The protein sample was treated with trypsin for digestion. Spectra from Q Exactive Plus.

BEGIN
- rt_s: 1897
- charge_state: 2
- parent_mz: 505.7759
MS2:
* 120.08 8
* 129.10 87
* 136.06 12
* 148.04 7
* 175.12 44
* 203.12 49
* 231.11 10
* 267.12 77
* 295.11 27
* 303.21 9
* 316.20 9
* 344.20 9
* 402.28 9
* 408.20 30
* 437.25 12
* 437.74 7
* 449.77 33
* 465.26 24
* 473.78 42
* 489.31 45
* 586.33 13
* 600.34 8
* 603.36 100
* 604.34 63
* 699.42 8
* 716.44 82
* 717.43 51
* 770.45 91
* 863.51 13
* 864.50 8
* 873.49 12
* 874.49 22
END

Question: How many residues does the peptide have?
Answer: 8 amino acid residues.

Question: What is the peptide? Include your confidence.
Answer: M[Oxidation]FINSVKR (confident, 99%)

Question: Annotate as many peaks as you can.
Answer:
m/z 120.08: imm(F)
m/z 175.12: y1
m/z 231.11: b2-CH4SO
m/z 267.12: a2
m/z 295.11: b2
m/z 303.21: y2
m/z 344.20: b3-CH4SO
m/z 402.28: y3
m/z 408.20: b3
m/z 473.78: prec-CH4SO²⁺
m/z 489.31: y4
m/z 586.33: y5-NH3
m/z 603.36: y5
m/z 699.42: y6-NH3
m/z 716.44: y6
m/z 863.51: y7